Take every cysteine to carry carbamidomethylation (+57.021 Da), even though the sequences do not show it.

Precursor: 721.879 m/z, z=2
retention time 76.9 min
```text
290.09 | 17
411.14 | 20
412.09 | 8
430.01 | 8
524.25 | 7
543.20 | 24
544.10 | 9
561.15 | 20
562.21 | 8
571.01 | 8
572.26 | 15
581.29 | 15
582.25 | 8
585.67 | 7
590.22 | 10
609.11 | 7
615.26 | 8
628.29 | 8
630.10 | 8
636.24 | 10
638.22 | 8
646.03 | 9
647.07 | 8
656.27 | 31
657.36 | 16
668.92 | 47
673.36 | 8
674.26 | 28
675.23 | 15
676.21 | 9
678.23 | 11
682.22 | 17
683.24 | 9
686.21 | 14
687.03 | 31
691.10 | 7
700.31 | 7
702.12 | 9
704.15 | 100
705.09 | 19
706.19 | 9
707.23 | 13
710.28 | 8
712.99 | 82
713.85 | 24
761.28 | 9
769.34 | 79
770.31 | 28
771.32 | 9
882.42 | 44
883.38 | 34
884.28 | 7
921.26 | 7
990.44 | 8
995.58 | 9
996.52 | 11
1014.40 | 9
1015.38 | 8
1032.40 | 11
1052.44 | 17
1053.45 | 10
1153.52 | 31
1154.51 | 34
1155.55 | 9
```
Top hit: SW[Oxidation]TGLISTGITYK (0.90)
Calculated monoisotopic mass: 1441.7453 Da | Matched intensity: 50% | Protein's organism: Escherichia coli | Measured neutral mass: 1441.743 Da | Stretches of unproven order: S1-W2, T11-K13
Assigned peaks:
mz,ion
712.99,precursor-H2O++
769.34,y7
882.42,y8
656.27,b6-H2O
1153.52,y11
770.31,y7 isotope
674.26,b6
543.20,b5-H2O
561.15,b5
411.14,y3
1052.44,y10
682.22,y6
290.09,b2
657.36,b6-H2O isotope
581.29,y5
675.23,b6 isotope
1032.40,b10
1053.45,y10 isotope
683.24,y6 isotope
761.28,b7
1014.40,b10-H2O
544.10,b5-H2O isotope
995.58,y9
562.21,b5 isotope
430.01,b4-H2O
524.25,y4

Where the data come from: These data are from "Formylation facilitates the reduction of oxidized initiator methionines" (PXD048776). organism=Escherichia coli. Sample conditions: method: C18 nanoLC, Orbitrap Fusion Lumos, positive mode, DDA CID. Enzyme used for proteolysis: trypsin. Note that fragmentation was by CID. Fragment tolerance: 0.5 m/z.